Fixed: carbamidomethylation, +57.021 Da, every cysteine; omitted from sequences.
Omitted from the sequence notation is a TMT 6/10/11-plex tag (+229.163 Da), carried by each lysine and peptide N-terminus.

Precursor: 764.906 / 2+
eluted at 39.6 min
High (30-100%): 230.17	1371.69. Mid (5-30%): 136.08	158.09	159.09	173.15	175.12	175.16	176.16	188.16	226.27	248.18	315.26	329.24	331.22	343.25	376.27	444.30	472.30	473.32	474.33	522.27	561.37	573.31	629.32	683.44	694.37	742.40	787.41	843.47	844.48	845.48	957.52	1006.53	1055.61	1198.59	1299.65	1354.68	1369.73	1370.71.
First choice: TLNNDLGPNWR (confidence 0.99)
PTMs: only the fixed ones
Molecular formula: C64[13C]4H106N19[15N]O20
Monoisotopic mass: 1527.7997 Da
Backbone bonds with an ion: 6 of 10
Protein match: Atypical kinase COQ8A, mitochondrial (COQ8A, Q8NI60)
Position in protein: 315-325
Residues the ladder does not order: N3-D5, P8-W10
Assigned peaks:
* 175.12 = y1
* 629.32 = y5
* 742.40 = y6
* 1198.59 = y10
* 331.22 = b1
* 444.30 = b2
* 787.41 = b5
* 957.52 = b7
* 1354.68 = b10
* 158.09 = y1-NH3
* 159.09 = imm(W)
* 230.17 = tag ion

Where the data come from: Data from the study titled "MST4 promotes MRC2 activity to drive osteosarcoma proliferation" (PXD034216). The sample originates from Homo sapiens. Conditions of this sample: strain: SaOS-2; material: osteosarcoma cells; tmt mix: MST4 overexpression and empty vector control, three replicates each. Protease used: trypsin. The peptide ions were fragmented by HCD; the mass spectrometer was Orbitrap Fusion.